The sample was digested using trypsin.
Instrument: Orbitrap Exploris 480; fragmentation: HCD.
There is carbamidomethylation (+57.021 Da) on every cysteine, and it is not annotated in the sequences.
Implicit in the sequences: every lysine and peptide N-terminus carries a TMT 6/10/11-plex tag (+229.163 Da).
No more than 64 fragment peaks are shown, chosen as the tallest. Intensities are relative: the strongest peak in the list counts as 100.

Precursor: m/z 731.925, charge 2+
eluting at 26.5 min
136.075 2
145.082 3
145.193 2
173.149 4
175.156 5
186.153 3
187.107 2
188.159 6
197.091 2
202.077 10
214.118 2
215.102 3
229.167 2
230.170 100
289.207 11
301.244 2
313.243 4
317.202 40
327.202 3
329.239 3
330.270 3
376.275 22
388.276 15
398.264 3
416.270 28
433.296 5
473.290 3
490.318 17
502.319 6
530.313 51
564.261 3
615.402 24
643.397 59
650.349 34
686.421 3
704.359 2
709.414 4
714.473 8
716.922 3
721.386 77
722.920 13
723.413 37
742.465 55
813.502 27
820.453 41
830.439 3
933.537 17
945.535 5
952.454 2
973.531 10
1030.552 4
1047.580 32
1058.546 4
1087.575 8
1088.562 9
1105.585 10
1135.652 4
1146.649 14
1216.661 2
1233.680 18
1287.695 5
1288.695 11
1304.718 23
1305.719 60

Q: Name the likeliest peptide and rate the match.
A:
1) SVNIVACNK: 99%

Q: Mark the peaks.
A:
214.118 → int(VN)
230.170 → whole tag
289.207 → a1
317.202 → b1
327.202 → int(VNI)
376.275 → y1
388.276 → a2
398.264 → b2-H2O
416.270 → b2
473.290 → y2-NH3
490.318 → y2
502.319 → a3
530.313 → b3
615.402 → a4
643.397 → b4
650.349 → y3
704.359 → y4-NH3
714.473 → a5
721.386 → y4
722.920 → p-H2O^2
723.413 → p-NH3^2
742.465 → b5
813.502 → b6
820.453 → y5
933.537 → y6
945.535 → a7
973.531 → b7
1030.552 → y7-NH3
1047.580 → y7
1087.575 → b8
1146.649 → y8

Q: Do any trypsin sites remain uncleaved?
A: Missed sites: 0.

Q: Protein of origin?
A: Aspartate kinase (SAMN05421785_102425, A0A1N7LQG4, Chryseobacterium gambrini), residues 573 to 581; it is shared, with other genes numbering 1.

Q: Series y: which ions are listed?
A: y1, y2, y3, y4, y5, y6, y7 and y8.

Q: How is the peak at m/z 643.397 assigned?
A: The ion b4 accounts for m/z 643.397: the first 4 residues (SVNI), charge 1+.